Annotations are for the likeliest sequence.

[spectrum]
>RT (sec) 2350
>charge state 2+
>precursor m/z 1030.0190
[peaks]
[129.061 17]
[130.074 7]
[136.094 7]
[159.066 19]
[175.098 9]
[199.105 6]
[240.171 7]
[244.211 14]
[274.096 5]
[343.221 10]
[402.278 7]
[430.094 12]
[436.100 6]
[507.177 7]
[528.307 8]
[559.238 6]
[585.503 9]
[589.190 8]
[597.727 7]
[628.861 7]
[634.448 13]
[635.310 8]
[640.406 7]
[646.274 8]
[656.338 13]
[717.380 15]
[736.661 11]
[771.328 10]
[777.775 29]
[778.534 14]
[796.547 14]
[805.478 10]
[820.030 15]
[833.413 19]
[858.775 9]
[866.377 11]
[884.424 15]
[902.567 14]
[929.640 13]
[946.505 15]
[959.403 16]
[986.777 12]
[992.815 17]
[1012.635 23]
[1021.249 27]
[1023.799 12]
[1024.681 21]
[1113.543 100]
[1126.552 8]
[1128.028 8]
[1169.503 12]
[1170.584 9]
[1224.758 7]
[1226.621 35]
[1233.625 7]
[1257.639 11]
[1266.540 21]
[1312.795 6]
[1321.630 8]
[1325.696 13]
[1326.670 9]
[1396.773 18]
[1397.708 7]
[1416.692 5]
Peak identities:
ion	m/z
y(6)	656.34
y(10)	1113.54
y(11)	1226.62
y(12)	1325.70
b(8)	833.41
b(9)	946.51
b(6)-NH3	646.27
Possible identities:
  VGTNYQAVIPECKPESPAR [90%]
Modifications: none | Calculated mass: 2058.0204 Da | Explained intensity: 24% | Bond coverage: 4 of 18 | Taxon: Mus musculus | Stretches of unproven order: V1-A7, P10-K13, P14-R19

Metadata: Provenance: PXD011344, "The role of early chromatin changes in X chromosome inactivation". This sample is of Mus musculus origin. Experimental condition: strain: TX1072 female embryonic stem cell line or derived clone; material: embryonic stem cell nuclear extract; extract: anti-FLAG immunoprecipitation, on-bead digest. Proteins were proteolysed with trypsin. Instrument used: Orbitrap Fusion. Fragmentation used: HCD.